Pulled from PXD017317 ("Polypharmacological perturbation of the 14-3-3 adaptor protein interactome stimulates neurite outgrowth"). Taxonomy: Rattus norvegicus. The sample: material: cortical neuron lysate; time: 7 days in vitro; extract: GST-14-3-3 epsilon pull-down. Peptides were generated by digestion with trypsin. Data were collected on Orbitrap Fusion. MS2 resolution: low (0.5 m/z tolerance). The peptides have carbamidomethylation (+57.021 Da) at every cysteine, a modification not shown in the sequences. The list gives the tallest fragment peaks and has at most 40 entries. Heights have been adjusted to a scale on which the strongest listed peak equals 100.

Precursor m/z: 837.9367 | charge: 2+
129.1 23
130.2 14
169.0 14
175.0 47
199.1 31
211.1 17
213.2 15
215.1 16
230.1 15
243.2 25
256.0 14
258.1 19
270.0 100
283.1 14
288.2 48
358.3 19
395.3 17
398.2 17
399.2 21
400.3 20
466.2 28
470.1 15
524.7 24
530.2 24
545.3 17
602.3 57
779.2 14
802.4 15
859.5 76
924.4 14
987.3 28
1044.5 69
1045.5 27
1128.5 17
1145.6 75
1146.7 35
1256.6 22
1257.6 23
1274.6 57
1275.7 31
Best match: SSLIETGQGAEGGLSLR
Match confidence: 95%
Theoretical neutral mass: 1673.8584 Da
Matched intensity: 65%
Cleavages seen: 8 of 16
Source protein: Regulator of G-protein signaling 3 (Rgs3, P49797)
Location: 686-702
Organism: Rattus norvegicus
Stretches of unproven order: S1-I4, A10-E11, G13-R17
Fragment matches: 270.0 (b3-H2O or y2-H2O) | 859.5 (y9) | 1145.6 (y12) | 1044.5 (y11) | 1274.6 (y13) | 602.3 (y6) | 288.2 (y2 or b3) | 175.0 (b2 or y1) | 1146.7 (y12 M+1) | 1275.7 (y13 M+1) | 987.3 (y10) | 1045.5 (y11 M+1) | 530.2 (b5) | 1257.6 (y13-NH3) | 1256.6 (y13-H2O) | 545.3 (y5) | 1128.5 (y12-NH3) | 802.4 (y8)